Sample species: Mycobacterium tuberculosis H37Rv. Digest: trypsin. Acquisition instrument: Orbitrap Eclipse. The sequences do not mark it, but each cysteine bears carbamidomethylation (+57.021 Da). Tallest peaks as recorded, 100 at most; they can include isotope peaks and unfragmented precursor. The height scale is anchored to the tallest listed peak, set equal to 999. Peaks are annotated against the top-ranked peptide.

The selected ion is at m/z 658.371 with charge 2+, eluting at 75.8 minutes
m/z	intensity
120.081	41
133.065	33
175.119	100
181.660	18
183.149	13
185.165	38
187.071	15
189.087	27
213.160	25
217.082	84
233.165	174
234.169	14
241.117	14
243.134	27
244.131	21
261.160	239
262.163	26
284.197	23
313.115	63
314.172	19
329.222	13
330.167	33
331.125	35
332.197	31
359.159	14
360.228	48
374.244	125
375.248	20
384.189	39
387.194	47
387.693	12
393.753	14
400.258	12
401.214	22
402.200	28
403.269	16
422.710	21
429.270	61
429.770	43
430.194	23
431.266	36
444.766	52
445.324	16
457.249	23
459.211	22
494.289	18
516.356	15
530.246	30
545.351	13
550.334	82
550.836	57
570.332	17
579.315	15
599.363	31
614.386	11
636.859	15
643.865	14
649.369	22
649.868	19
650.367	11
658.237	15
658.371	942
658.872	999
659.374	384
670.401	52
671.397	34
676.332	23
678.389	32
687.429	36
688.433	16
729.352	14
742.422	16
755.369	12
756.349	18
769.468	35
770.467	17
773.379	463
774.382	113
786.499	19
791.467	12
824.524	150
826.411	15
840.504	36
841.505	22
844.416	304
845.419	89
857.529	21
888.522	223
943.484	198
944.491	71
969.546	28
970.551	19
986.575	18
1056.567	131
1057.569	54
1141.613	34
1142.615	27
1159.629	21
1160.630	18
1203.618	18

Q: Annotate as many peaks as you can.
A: 658.872 prec(2+) isotope | 658.371 prec(2+) | 659.374 prec(2+) 2nd isotope | 175.119 y1 | 217.082 b2 | 550.334 y10(2+) | 429.270 y8(2+) | 550.836 y10(2+) isotope | 670.401 y6-NH3 | 429.770 y8(2+) isotope | 840.504 y8-NH3 | 687.429 y6 | 769.468 y7-NH3 | 1141.613 b11 | 330.167 b3 | 599.363 y5-NH3 | 530.246 b5 | 969.546 y9-NH3 | 189.087 a2 | 649.369 prec-H2O(2+) | 841.505 y8-NH3 isotope | 459.211 b4 | 857.529 y8 | 970.551 y9-NH3 isotope | 786.499 y7 | 649.868 prec-H2O(2+) isotope | 986.575 y9 | 770.467 y7-NH3 isotope | 688.433 y6 isotope | 393.753 y7(2+) | 545.351 y4 | 650.367 prec-H2O(2+) 2nd isotope

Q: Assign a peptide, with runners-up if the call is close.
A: SELEAVAATLRR
Reliability: secure, 99%
Likely also present: IFLVAPSSTPER [z=2] - 261.160 b2 | 374.244 b3 | 401.214 y3 | 676.332 y6 | 773.379 y7 | 844.416 y8 | 943.484 y9 | 1056.567 y10 | 1142.615 b11